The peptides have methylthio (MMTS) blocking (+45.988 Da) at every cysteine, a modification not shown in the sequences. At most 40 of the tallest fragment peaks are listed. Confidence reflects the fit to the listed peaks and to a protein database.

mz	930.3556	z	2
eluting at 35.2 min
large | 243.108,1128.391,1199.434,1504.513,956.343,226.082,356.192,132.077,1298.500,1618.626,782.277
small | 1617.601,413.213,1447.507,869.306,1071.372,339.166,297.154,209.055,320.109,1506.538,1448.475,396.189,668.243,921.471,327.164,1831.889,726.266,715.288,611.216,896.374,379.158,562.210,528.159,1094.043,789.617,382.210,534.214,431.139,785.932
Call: NQLGCVAGDSSGGGGCEEK [99%]
Precursor error: +0.7 ppm
Order not fixed by the main ion series: N1-Q2, G15-K19
Assigned peaks: 611.216 y5, 668.243 y6, 782.277 y8, 869.306 y9, 956.343 y10, 1071.372 y11, 1128.391 y12, 1199.434 y13, 1298.500 y14, 1447.507 y15, 1504.513 y16, 1617.601 y17, 243.108 b2, 356.192 b3, 413.213 b4, 562.210 b5, 226.082 b2-NH3, 339.166 b3-NH3, 396.189 b4-NH3, 715.288 b7-NH3, 534.214 a5, 320.109 internal LGC

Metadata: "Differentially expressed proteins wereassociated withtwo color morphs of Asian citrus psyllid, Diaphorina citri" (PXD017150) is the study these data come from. Species: Diaphorina citri. Digestion enzyme: trypsin. Data acquired on Q Exactive.